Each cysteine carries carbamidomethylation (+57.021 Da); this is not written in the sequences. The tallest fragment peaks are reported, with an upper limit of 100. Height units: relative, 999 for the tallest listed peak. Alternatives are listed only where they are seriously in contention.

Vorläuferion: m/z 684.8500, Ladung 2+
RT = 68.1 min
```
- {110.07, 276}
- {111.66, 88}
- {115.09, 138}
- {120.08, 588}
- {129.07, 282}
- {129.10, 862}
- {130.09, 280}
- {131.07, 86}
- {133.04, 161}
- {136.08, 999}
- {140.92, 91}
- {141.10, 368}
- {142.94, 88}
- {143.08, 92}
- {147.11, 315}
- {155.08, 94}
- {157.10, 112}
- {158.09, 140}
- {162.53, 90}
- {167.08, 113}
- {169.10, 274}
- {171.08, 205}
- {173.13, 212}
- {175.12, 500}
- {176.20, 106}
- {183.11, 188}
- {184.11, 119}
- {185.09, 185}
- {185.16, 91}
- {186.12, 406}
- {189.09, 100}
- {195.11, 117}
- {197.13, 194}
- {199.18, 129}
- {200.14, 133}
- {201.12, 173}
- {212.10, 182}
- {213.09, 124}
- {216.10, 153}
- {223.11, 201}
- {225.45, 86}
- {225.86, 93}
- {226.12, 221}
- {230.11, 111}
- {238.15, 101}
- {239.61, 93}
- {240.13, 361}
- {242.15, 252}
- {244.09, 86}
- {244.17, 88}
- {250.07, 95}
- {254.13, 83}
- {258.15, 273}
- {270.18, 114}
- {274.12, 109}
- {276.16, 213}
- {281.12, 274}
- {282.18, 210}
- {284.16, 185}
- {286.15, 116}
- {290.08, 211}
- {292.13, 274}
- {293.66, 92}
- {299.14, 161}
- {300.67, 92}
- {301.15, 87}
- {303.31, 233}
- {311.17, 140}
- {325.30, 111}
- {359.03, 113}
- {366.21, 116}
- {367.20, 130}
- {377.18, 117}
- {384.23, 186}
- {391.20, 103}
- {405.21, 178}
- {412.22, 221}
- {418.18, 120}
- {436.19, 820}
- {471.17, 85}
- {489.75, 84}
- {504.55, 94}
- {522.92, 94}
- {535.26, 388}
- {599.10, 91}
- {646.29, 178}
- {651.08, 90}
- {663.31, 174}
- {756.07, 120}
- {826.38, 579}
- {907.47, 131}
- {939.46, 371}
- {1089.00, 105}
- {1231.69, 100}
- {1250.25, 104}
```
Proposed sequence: GATSLIYQVCEK
Estimated confidence: 99%
Other candidates: none in contention
Calculated monoisotopic mass: 1367.6755 Da
Cleavages seen: 9 of 11
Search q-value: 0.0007
Protein match: Leucine-rich repeat serine/threonine-protein kinase 2 (Lrrk2, Q5S006)
Location: 740-751
Observed mass: 1367.685 Da
Fragment annotation: b2 (129.07), y1-H2O (129.10), y1-NH3 (130.09), imm(C(cam)) (133.04), imm(Y) (136.08), y1 (147.11), b3-H2O (212.10), b3 (230.11), y2-H2O (258.15), y2 (276.16), b4-H2O (299.14), int. YQV (391.20), int. IYQ (405.21), b5-H2O (412.22), y3-H2O (418.18), y3 (436.19), y4 (535.26), y5-NH3 (646.29), y5 (663.31), y6 (826.38), y7 (939.46)

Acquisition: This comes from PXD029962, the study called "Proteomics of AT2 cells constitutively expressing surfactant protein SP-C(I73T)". Derived from Mus musculus. Protease: trypsin. MS2 spectra: HCD, acquired on Q Exactive HF.